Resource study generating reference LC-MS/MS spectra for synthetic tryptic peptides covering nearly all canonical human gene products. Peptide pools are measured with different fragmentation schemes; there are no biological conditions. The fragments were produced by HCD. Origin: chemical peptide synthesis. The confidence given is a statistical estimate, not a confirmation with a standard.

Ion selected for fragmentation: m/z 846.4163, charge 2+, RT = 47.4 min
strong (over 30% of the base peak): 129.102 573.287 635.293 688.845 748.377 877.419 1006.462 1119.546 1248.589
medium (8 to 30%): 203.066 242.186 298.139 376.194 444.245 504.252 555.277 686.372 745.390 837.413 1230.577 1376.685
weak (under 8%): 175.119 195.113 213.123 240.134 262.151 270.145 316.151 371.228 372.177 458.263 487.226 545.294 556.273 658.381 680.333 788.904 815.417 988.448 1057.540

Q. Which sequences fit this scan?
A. DSLKELEELMQNSR, confident, 99%

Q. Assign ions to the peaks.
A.
- y10, 1248.589
- y9, 1119.546
- y8, 1006.462
- y7, 877.419
- y11^2, 688.845
- b5, 573.287
- y5, 635.293
- y6, 748.377
- y11, 1376.685
- b5-H2O, 555.277
- y4, 504.252
- b3-H2O, 298.139
- int. LK, 242.186
- precursor-H2O^2, 837.413
- y10-H2O, 1230.577
- b6, 686.372
- b2, 203.066
- y3, 376.194
- y12^2, 745.390
- b4, 444.245
- y13^2, 788.904
- y1, 175.119
- int. LKE, 371.228
- y2, 262.151
- b7, 815.417
- b3, 316.151
- y11-NH3^2, 680.333
- y8-H2O, 988.448
- a6, 658.381
- b9, 1057.540
- int. SLKE, 458.263
- y4-NH3, 487.226
- a5, 545.294
- int. ELE, 372.177

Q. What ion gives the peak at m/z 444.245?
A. Peak at m/z 444.245, assigned b4: the first 4 residues (DSLK), charge 1+.

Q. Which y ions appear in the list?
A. y1, y2, y3, y4, y5, y6, y7, y8, y9, y10, y11, y12 and y13.

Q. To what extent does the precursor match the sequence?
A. We calculate m/z 846.4171, so the error is -0.9 ppm.